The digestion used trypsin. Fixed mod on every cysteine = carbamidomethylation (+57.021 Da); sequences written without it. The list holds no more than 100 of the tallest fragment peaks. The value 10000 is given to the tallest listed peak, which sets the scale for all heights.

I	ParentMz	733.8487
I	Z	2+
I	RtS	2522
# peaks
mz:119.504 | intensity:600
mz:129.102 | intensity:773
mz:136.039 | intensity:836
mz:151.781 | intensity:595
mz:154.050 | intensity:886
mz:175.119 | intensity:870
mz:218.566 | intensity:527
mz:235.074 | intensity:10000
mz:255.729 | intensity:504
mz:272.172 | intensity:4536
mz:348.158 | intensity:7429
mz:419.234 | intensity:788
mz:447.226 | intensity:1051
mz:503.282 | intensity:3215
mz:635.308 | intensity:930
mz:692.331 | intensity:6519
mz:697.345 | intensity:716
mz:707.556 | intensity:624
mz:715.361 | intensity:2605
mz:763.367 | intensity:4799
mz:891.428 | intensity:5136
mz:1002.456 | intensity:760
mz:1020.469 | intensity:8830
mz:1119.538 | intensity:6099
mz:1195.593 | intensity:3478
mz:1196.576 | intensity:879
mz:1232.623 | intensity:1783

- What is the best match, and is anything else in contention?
  * SM[Oxidation]IVEQAGGASSTGR (99%)

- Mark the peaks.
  [(175.119, "y1"), (635.308, "y7"), (692.331, "y8"), (763.367, "y9"), (891.428, "y10"), (1020.469, "y11"), (1119.538, "y12"), (1232.623, "y13"), (235.074, "b2"), (348.158, "b3"), (447.226, "b4"), (1002.456, "y11-H2O"), (419.234, "a4")]

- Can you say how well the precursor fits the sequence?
  From the calculated m/z, 733.8488, an error of -0.2 ppm follows.